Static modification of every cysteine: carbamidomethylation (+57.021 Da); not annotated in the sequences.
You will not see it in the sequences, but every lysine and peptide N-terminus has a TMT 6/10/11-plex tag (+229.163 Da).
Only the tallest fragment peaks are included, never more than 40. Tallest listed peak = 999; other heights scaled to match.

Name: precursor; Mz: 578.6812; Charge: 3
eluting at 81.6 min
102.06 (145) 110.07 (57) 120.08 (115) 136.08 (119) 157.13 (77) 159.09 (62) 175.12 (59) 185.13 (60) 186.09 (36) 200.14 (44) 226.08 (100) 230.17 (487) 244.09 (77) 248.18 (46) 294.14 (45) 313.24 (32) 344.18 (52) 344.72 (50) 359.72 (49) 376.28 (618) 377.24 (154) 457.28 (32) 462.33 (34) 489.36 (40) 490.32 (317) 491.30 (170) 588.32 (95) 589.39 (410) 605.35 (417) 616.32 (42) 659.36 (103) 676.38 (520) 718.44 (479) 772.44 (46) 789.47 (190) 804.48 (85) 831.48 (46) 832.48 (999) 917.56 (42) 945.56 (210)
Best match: FLVENILANDK [high, 99%]
Formula: C74[13C]8H134N16[15N]2O22; Calculated monoisotopic mass: 1733.0129 Da; Error: +5.1 ppm; Backbone bonds with an ion: 10 of 10; From protein: Ras-related protein Rab (RAB32, I3K6W0); Position in protein: 175-185; Species: Oreochromis niloticus; Measured neutral mass: 1733.022 Da; Order not shown by the fragments: none
Labelled peaks:
102.06 (145) [E immonium] 110.07 (57) [unassigned] 120.08 (115) [F immonium] 136.08 (119) [unassigned] 157.13 (77) [int LA-CO] 159.09 (62) [unassigned] 175.12 (59) [unassigned] 185.13 (60) [int LA] 186.09 (36) [int AN] 200.14 (44) [unassigned] 226.08 (100) [int EN-H2O] 230.17 (487) [whole tag] 244.09 (77) [int EN] 248.18 (46) [unassigned] 294.14 (45) [unassigned] 313.24 (32) [unassigned] 344.18 (52) [unassigned] 344.72 (50) [unassigned] 359.72 (49) [unassigned] 376.28 (618) [y1] 377.24 (154) [b1] 457.28 (32) [unassigned] 462.33 (34) [a2] 489.36 (40) [unassigned] 490.32 (317) [b2] 491.30 (170) [y2] 588.32 (95) [y3-NH3] 589.39 (410) [b3] 605.35 (417) [y3] 616.32 (42) [unassigned] 659.36 (103) [y4-NH3] 676.38 (520) [y4] 718.44 (479) [b4] 772.44 (46) [y5-NH3] 789.47 (190) [y5] 804.48 (85) [a5] 831.48 (46) [unassigned] 832.48 (999) [b5] 917.56 (42) [a6] 945.56 (210) [b6]

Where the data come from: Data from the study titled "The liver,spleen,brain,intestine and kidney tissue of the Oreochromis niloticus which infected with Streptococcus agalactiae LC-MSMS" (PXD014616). The sample was sourced from Oreochromis niloticus niloticus. Nile tilapia were infected with a virulent Streptococcus agalactiae strain (HN016) or its attenuated passage-derived strain (YM001), alongside uninfected controls, to study how the pathogen causes acute meningitis. Host tissues were analysed by TMT-labelled quantitative proteomics with high-pH peptide fractionation. Conditions of this sample: fraction: 5. Proteins were subjected to digestion with trypsin. The fragmentation method was HCD, and the measurements were made on Q Exactive.